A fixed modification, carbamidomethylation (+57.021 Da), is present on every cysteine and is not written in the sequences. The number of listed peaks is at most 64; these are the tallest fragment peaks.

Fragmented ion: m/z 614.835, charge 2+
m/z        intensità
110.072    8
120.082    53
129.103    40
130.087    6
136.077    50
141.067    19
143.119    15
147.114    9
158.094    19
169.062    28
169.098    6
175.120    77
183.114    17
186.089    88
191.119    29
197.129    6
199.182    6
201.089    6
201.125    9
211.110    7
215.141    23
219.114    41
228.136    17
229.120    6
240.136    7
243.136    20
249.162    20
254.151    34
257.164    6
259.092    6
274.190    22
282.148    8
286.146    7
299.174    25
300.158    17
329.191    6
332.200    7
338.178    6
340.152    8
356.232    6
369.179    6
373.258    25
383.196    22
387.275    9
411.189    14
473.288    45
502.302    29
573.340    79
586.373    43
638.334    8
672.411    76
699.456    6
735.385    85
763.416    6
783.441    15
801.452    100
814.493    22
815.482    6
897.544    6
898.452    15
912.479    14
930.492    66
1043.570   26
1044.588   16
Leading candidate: ANLEEVAEVVR [firm]
Modified residues: none | Theoretical neutral mass: 1227.6459 Da | Intensity explained: 53% | Protein: 3'-5' exoribonuclease HELZ2 (HELZ2, Q9BYK8) | Residues the ladder does not order: A1-N2
Interpreted peaks: 175.120 [y1 +R], 274.190 [y2 +V], 373.258 [y3 +V], 502.302 [y4 +E], 573.340 [y5 +A], 672.411 [y6 +V], 801.452 [y7 +E], 930.492 [y8 +E], 186.089 [b2 +AN], 299.174 [b3 +L], 257.164 [y2-NH3], 356.232 [y3-NH3], 783.441 [y7-H2O], 912.479 [y8-H2O], 169.062 [b2-NH3], 282.148 [b3-NH3], 411.189 [b4-NH3], 158.094 [a2], 201.089 [AE internal], 201.125 [EV-CO internal], 211.110 [EV-H2O internal], 215.141 [LE-CO internal], 228.136 [NL internal], 229.120 [EV internal], 243.136 [LE internal], 259.092 [EE internal], 300.158 [EVA internal]

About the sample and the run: The sample analysed here came from Homo sapiens. Peptides were generated by digestion with trypsin. Peptides were fragmented with HCD.